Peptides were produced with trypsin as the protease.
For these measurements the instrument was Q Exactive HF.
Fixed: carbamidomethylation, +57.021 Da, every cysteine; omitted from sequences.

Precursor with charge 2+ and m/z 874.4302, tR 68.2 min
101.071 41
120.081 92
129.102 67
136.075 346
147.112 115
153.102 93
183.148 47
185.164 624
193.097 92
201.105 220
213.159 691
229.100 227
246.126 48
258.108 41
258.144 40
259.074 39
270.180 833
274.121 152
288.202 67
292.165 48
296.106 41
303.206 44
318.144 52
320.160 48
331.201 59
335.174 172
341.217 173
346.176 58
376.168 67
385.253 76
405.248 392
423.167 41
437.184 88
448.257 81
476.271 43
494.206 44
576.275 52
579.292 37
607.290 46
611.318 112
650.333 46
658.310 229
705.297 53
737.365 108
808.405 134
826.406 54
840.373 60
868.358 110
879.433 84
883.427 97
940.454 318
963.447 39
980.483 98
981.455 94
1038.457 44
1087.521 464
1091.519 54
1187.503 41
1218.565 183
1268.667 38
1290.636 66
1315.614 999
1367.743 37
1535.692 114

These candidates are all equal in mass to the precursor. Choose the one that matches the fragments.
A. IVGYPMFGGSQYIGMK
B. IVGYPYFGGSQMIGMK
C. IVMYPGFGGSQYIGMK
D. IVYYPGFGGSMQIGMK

Final answer: A, IVGYPMFGGSQYIGMK.

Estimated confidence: 99%
What each peak is: 101.071: immonium Q; 120.081: immonium F; 129.102: y1-H2O; 136.075: immonium Y; 147.112: y1; 185.164: a2; 201.105: int. PM-CO; 213.159: b2; 229.100: int. PM; 270.180: b3; 318.144: y3-NH3; 320.160: int. VGY; 335.174: y3; 376.168: int. PMF; 448.257: y4; 611.318: y5; 658.310: y12++; 808.405: b7; 826.406: y7; 883.427: y8; 940.454: y9; 1087.521: y10; 1218.565: y11; 1315.614: y12; 1535.692: y14
Likely also present: LCYVALDFEQEM(+15.99)QTAASSSSLEK/3 at m/z 875.07, with 274.121: b2; 437.184: b3; 476.271: y4; 607.290: b5; 650.333: y6; 737.365: y7; 879.433: y9; 980.483: y10